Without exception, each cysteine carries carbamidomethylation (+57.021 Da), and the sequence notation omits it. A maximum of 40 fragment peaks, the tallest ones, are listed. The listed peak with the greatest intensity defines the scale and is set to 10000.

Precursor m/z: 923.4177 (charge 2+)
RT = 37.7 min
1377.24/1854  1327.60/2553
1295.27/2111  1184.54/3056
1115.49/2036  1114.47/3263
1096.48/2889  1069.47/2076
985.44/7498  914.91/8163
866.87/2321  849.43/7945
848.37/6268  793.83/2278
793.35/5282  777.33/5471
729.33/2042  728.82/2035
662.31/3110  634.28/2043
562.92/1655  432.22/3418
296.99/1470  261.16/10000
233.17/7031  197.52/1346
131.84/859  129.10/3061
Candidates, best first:
* IFEENVEHADTEGNNK: very strong, 99%
PTMs: none
Chemical formula: C77H116N22O31
Explained intensity: 77%
Bond coverage: 11 of 15
Fragment ions: 129.10 -> y1-H2O | 233.17 -> a2 | 261.16 -> b2 | 432.22 -> y4 | 634.28 -> b11-H2O 2+ | 662.31 -> y6 | 728.82 -> y13 2+ | 729.33 -> y13 2+ isotope | 777.33 -> y7 | 793.35 -> b14 2+ | 848.37 -> y8 | 866.87 -> y15 2+ | 914.91 -> parent-NH3 2+ | 985.44 -> y9 | 1096.48 -> y10-H2O | 1114.47 -> y10 | 1184.54 -> b10 | 1327.60 -> y12

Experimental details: The analysed material came from Homo sapiens. The sample: material: peripheral blood mononuclear cell nuclear extract; treatment: none (nuclear proteome); extract: nuclear extract, FASP digest; method: label-free, SAX fractionation; fraction: SAX pH 5. Tandem mass spectra were obtained by HCD.